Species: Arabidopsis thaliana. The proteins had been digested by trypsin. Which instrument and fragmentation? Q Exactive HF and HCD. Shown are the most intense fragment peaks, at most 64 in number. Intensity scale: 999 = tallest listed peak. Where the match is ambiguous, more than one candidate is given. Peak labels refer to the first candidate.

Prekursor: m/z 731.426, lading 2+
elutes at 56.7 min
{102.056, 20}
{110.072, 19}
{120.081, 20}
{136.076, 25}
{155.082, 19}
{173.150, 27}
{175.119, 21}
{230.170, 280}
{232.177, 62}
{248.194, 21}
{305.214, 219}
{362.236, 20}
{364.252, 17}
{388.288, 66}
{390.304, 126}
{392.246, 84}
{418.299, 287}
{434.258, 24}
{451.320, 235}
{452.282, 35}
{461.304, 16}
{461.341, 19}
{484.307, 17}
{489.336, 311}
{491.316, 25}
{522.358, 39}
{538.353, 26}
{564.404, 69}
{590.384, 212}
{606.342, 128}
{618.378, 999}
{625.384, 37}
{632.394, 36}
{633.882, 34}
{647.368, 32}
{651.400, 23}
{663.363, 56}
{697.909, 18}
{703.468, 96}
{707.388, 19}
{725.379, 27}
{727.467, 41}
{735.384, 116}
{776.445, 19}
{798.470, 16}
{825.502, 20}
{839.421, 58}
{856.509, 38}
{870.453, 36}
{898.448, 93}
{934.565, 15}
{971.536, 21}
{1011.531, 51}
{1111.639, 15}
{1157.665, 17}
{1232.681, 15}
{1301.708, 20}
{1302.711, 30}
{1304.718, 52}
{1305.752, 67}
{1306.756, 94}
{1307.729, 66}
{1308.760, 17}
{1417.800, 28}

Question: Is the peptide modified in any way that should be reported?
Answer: Yes. On the peptide: a TMTpro tag on the N-terminus and a TMTpro tag on K7.

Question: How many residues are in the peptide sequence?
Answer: Residues: 7.

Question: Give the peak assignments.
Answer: 451.320 [y1 +K(+304.21)] | 564.404 [y2 +L] | 727.467 [y3 +Y] | 856.509 [y4 +E] | 971.536 [y5 +D] | 392.246 [b1 +(+304.21)-S] | 491.316 [b2 +V] | 606.342 [b3 +D] | 735.384 [b4 +E] | 898.448 [b5 +Y] | 1011.531 [b6 +L] | 364.252 [a1] | 707.388 [a4] | 870.453 [a5] | 102.056 [imm E] | 136.076 [imm Y] | 305.214 [cleaved tag]

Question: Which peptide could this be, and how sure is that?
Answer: (+304.21)-SVDEYLK(+304.21)
Probability correct: 99%
Alternatives: nothing close

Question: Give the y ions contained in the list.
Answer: y1, y2, y3, y4 and y5.

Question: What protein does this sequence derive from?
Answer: Nicotinate-nucleotide pyrophosphorylase [carboxylating], chloroplastic (QPT, Q9ZU32), residues 220 to 226; it is shared, with other genes numbering 1.

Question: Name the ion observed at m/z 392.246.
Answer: m/z 392.246 is b1: the first residue (S), charge 1+.

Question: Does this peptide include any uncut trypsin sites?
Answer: Zero.